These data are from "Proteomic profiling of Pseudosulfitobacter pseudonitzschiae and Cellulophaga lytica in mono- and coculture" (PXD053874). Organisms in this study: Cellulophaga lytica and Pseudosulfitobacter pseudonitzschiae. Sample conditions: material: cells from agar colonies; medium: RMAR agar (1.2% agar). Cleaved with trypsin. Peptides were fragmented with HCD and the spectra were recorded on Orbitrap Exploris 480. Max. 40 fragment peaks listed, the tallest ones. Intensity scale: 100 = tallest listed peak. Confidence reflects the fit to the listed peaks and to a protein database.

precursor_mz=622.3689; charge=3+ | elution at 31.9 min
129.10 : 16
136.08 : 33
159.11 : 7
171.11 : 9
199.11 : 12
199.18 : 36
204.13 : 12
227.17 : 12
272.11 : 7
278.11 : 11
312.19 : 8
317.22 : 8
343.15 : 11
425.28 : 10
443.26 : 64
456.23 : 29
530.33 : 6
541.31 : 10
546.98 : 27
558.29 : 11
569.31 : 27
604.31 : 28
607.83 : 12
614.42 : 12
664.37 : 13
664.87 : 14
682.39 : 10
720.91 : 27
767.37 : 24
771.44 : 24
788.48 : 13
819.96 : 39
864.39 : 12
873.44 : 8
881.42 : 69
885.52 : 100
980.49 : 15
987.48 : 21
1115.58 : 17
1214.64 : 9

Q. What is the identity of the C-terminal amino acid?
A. That is arginine (R).

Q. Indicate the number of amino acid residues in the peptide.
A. The peptide has 16 residues.

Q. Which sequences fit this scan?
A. LIPTLLVKNNNDEILR [firm]

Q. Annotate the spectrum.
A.
199.18  a2
227.17  b2
312.19  int(IPT)
425.28  b4
530.33  y4
546.98  y14³⁺
558.29  y9²⁺
607.83  y10²⁺
664.37  y11²⁺
664.87  y11²⁺ M+1
720.91  y12²⁺
771.44  y13²⁺
819.96  y14²⁺
873.44  y7
987.48  y8
1115.58  y9
1214.64  y10